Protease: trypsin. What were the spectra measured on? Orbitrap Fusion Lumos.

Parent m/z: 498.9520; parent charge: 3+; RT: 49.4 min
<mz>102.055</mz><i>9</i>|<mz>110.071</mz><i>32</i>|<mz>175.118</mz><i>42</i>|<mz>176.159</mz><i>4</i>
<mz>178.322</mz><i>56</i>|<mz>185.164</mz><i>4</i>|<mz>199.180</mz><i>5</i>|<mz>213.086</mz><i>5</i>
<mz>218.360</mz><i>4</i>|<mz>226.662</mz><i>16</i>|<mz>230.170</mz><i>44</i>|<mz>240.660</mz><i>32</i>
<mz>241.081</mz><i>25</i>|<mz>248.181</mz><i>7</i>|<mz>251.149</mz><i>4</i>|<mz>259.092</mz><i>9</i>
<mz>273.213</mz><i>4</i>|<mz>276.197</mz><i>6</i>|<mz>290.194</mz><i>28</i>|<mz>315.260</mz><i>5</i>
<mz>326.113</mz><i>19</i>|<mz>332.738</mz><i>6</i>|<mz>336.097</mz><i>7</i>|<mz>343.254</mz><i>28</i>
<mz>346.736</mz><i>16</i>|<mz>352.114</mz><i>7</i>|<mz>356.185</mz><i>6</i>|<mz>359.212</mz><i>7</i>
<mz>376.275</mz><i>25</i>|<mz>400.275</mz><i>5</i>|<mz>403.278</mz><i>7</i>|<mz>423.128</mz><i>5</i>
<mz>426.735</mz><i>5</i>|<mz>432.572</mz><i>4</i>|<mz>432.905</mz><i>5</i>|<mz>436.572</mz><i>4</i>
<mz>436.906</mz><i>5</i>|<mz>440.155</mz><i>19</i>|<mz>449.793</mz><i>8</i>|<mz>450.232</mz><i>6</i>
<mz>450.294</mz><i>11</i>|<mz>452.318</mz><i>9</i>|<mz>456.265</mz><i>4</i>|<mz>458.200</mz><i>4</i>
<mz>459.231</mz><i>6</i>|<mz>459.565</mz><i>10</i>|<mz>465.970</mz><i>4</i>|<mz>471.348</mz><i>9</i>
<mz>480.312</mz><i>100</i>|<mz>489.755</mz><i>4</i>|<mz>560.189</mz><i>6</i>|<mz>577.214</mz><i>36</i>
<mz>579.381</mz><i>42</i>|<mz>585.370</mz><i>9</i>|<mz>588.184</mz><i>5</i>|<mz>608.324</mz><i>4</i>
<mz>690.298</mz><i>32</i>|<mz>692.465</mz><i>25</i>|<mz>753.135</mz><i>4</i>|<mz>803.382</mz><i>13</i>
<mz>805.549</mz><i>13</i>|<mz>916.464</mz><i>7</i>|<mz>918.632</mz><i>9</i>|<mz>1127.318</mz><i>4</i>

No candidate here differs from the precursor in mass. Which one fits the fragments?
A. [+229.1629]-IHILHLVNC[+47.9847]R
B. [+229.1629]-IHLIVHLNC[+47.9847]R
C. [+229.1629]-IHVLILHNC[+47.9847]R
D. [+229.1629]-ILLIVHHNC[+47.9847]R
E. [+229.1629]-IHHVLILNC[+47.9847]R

The answer is [+229.1629]-IHVLILHNC[+47.9847]R, option C. Matched b and y ions by option: 7 for A, 10 for B, 18 for C, 7 for D and 7 for E.

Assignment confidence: 0.90
Peak identities: {"y1": 175.12, "y2": 326.11, "y3": 440.16, "y4": 577.21, "y5": 690.30, "y6": 803.38, "y7": 916.46, "b1": 343.25, "b2": 480.31, "b2++": 240.66, "b3": 579.38, "b3++": 290.19, "b4": 692.47, "b4++": 346.74, "b5": 805.55, "b5++": 403.28, "b6": 918.63, "b8++": 585.37, "y3-NH3": 423.13, "y4-NH3": 560.19, "a1": 315.26, "a2": 452.32, "int LH": 251.15, "immonium H": 110.07, "tag ion": 230.17}